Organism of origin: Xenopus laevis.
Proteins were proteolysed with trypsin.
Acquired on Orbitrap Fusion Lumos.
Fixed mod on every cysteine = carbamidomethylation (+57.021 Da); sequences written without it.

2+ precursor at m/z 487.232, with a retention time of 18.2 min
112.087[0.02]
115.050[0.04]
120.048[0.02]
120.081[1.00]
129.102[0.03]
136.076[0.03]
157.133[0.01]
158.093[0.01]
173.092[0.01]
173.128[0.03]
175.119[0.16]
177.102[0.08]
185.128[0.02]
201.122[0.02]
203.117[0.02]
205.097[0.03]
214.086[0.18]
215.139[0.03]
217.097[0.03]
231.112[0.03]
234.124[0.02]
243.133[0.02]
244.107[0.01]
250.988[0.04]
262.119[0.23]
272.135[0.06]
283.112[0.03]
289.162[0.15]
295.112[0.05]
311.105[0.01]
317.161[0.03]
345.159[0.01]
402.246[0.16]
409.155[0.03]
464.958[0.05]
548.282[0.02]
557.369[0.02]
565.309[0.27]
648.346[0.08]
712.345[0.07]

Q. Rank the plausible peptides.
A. GGFM[+15.9949]YLNR (firm)

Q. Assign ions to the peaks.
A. 120.081 (Imm-F); 565.309 (y4); 262.119 (b3); 175.119 (y1); 402.246 (y3); 289.162 (y2); 177.102 (int. GF-28); 648.346 (y5-64); 712.345 (y5); 272.135 (y2-17); 295.112 (int. FM[+15.9949]); 115.050 (b2); 409.155 (b4); 136.076 (Imm-Y); 205.097 (int. GF); 283.112 (int. M[+15.9949]Y-28); 548.282 (y4-17); 112.087 (Imm-R-17); 234.124 (a3); 244.107 (b3-18); 311.105 (int. M[+15.9949]Y); 158.093 (y1-17); 345.159 (b4-64)

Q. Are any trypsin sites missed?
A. Missed cleavages: none.

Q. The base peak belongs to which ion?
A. The identity of the m/z 120.081 peak is Imm-F: the immonium ion of phenylalanine.